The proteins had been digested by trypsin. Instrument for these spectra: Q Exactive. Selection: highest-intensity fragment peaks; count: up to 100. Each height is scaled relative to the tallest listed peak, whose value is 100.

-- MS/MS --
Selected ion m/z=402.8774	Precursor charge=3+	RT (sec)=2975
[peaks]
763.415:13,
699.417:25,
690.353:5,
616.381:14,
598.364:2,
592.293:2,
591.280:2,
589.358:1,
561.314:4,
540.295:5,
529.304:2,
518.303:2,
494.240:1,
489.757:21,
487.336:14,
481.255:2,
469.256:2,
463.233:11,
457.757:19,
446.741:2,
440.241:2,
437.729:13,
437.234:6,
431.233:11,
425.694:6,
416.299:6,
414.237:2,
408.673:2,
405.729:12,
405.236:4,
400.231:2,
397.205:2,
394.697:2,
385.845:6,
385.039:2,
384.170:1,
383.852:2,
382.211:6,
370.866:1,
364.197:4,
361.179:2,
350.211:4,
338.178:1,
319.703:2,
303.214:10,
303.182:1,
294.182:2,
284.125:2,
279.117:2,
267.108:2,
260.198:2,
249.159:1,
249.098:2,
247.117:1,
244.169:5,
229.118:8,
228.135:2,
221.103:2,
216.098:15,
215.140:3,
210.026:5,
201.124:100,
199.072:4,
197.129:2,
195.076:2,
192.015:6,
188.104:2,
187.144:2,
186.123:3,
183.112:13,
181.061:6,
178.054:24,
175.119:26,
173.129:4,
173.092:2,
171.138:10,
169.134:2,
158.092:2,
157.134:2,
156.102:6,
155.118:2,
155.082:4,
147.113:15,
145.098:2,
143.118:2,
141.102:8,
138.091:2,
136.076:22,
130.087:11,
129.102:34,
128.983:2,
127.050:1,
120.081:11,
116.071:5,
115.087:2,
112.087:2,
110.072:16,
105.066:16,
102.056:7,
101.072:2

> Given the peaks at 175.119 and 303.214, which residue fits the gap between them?
Measured gap 128.095 versus residue mass 128.095: a match to lysine (K).

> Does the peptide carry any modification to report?
Yes, oxidation on M5.

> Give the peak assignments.
y1 +R = 175.119, y2 +K = 303.214, y3 +L = 416.299, y4 +A = 487.336, y4^2 = 244.169, y5 +E = 616.381, y6 +M[Oxidation] = 763.415, y6^2 = 382.211, y8^2 +SQ = 489.757, b2 +DL = 229.118, y1-17 = 158.092, y5-18 = 598.364, y6-64 = 699.417, y6-64^2 = 350.211, y7-18^2 = 437.234, y7-17^2 = 437.729, y8-64^2 = 457.757, a2 = 201.124, prec-17^3 = 397.205, Q immonium = 101.072, E immonium = 102.056, R-17 immonium = 112.087

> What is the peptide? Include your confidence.
DLSQM[Oxidation]EALKR
Confidence in the match: very high

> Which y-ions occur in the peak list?
y1, y2, y3, y4, y5, y6 and y8.